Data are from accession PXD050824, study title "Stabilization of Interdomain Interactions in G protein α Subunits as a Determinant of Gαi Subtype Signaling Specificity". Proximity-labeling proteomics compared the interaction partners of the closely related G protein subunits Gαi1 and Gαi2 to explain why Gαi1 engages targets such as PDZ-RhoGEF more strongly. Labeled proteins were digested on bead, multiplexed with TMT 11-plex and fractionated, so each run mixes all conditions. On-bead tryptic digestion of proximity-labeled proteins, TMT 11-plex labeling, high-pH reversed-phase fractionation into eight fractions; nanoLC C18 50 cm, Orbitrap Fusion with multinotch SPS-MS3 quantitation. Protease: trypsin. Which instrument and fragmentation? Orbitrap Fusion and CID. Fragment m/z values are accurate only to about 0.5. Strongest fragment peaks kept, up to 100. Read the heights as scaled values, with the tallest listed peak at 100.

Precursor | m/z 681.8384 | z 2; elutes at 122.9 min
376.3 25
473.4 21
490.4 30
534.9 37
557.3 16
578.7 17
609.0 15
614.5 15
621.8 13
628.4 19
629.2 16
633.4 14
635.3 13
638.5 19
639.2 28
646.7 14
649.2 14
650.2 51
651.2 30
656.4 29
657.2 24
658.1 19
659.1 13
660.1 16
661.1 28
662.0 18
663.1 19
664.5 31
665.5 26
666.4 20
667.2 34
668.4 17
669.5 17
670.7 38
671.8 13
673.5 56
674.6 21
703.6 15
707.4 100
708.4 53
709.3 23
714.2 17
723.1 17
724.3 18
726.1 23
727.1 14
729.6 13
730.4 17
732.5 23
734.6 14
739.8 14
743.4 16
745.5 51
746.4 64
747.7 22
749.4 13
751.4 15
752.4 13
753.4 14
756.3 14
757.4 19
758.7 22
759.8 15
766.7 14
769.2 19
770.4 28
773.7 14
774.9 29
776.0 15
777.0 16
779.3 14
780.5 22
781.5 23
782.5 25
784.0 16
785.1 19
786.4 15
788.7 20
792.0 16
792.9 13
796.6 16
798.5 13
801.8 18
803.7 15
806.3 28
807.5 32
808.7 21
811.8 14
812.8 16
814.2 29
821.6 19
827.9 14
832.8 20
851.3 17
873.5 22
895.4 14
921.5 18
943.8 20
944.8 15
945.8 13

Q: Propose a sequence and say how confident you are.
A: FFFDVGC(+57.02)NK(+229.16)
Est. probability: 0.99

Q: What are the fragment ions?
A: 376.3 -> y1, 490.4 -> y2, 707.4 -> y4, 921.5 -> y6, 534.9 -> y7^2, 557.3 -> b4, 656.4 -> b5, 708.4 -> y4 13C

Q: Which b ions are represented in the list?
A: b4 and b5.

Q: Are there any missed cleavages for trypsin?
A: No missed cleavages.

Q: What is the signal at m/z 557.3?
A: mz=557.3; ion=b4; description=the first 4 residues (FFFD), charge 1+